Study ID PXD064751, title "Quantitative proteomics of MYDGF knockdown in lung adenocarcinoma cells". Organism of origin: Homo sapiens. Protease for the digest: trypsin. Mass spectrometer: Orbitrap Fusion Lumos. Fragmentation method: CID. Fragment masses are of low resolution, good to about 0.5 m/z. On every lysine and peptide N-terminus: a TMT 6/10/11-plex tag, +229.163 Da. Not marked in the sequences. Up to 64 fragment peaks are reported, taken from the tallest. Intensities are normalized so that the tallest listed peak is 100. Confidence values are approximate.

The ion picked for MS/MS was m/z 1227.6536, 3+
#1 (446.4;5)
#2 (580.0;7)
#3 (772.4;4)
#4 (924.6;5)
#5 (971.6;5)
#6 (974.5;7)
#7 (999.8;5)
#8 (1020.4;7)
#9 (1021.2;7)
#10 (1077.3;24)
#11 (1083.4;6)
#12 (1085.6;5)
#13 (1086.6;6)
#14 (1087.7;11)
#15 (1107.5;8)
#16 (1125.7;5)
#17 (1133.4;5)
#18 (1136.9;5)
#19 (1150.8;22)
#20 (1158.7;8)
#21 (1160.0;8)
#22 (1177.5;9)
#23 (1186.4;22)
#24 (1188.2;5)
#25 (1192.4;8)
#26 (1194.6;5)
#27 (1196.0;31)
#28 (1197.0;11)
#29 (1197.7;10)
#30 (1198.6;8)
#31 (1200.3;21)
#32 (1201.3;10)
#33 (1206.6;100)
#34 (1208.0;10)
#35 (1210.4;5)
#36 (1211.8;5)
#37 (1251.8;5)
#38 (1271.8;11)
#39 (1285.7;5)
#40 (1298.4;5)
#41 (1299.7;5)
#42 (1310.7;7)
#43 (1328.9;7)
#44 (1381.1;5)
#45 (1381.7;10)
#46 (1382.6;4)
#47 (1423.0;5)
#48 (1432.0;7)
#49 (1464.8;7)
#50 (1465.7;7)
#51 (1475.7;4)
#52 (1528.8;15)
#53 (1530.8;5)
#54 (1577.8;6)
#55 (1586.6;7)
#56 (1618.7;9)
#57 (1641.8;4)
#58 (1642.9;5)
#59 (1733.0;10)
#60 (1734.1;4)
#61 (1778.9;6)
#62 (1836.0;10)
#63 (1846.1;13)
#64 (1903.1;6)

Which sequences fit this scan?
TDVTGSIALAIGFSVAIGHLFAINYTGASM[Oxidation]NPAR [0.99]

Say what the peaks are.
1197.7: y11; 1310.7: y12; 1381.7: y13; 1528.8: y14; 1641.8: y15; 1778.9: y16; 1836.0: y17; 1618.7: y32++; 446.4: b2; 974.5: b8; 1087.7: b9; 1158.7: b10; 1271.8: b11; 1328.9: b12; 1733.0: b16; 1846.1: b17; 1903.1: b18; 1077.3: b20++; 1150.8: b21++; 1186.4: b22++; 1432.0: b26++; 772.4: b6-H2O; 1423.0: b26-H2O++; 1177.5: y22++ or b22-H2O++; 1198.6: y11 13C; 1382.6: y13 13C; 1642.9: y15 13C; 1734.1: b16 13C

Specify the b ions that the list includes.
b2, b8, b9, b10, b11, b12, b16, b17, b18, b20, b21, b22 and b26.